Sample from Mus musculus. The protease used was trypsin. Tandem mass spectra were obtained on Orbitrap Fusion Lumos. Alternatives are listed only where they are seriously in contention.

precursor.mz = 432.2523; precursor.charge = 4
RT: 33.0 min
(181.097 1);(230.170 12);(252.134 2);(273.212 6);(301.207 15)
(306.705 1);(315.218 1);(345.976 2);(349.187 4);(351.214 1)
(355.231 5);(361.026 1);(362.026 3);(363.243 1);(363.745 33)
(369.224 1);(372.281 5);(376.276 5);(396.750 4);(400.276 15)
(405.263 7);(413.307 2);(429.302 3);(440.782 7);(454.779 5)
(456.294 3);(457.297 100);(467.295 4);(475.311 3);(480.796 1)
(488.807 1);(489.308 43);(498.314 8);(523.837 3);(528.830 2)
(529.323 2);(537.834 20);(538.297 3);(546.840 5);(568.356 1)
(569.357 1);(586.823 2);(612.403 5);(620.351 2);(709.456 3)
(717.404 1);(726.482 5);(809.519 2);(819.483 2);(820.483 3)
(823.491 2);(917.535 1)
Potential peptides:
1. (+229.16)-AVGPPPAT(+79.97)PPRK(+229.16) - 0.99
Theoretical neutral mass: 1724.9744 Da; Intensity explained: 82%; Backbone bonds with an ion: 8 of 11; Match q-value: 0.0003; Protein: Striated muscle-specific serine/threonine-protein kinase (Speg, Q62407); Protein positions: 2840-2851; Protein's organism: Mus musculus; Observed mass: 1724.980 Da; Stretches of unproven order: P6-T8, P10-R11
Annotated peaks: 376.276 = y1 | 315.218 = y3^2 | 726.482 = y4 | 363.745 = y4^2 | 538.297 = y7^2 | 586.823 = y8^2 | 301.207 = b1 | 400.276 = b2 | 457.297 = b3 | 612.403 = y3-NH3 | 306.705 = y3-NH3^2 | 709.456 = y4-NH3 | 355.231 = y4-NH3^2 | 809.519 = y5-H3PO4 | 405.263 = y5-H3PO4^2 | 440.782 = y6-H3PO4^2 | 489.308 = y7-H3PO4^2 | 537.834 = y8-H3PO4^2 | 273.212 = a1 | 372.281 = a2 | 429.302 = a3 | 252.134 = GPP internal | 349.187 = GPPP internal | 351.214 = PPR internal | 230.170 = whole tag